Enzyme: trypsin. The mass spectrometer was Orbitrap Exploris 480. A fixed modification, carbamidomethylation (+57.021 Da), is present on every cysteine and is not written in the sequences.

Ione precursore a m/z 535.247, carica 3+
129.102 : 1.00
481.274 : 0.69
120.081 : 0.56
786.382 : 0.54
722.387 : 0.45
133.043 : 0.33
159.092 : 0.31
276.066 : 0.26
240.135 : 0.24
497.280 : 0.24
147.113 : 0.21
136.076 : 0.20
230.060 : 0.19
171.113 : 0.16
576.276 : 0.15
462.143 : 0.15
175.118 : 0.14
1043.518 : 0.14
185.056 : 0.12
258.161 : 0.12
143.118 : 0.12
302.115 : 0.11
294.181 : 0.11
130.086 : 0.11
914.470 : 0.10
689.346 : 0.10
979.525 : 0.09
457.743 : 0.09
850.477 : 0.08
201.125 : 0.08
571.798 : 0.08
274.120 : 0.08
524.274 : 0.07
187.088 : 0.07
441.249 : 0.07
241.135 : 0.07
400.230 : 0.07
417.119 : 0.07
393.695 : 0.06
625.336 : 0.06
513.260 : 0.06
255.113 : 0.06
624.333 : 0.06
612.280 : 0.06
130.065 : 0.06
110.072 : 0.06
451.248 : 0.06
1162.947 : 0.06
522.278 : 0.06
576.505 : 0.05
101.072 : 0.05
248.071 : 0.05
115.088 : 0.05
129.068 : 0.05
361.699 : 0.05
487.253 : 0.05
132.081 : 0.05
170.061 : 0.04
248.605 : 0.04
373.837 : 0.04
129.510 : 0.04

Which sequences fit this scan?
{"CDWVEKPTM[Oxidation]FFK": "99%"}

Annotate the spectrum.
120.081 imm. F, 129.102 y1-H2O, 130.086 y1-NH3, 133.043 a1, 147.113 y1, 159.092 imm. W, 248.071 a2, 276.066 b2, 294.181 y2, 361.699 y6-CH4SO++, 393.695 y6++, 441.249 y3, 457.743 y7++, 462.143 b3, 513.260 y8-H2O++, 571.798 y9++, 625.336 y5-CH4SO, 722.387 y6-CH4SO, 786.382 y6, 850.477 y7-CH4SO, 914.470 y7, 979.525 y8-CH4SO, 1043.518 y8

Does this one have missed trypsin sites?
Count: 0.

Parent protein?
D-lactate dehydrogenase [cytochrome] 1, mitochondrial (DLD1, P32891), residues 381 to 392.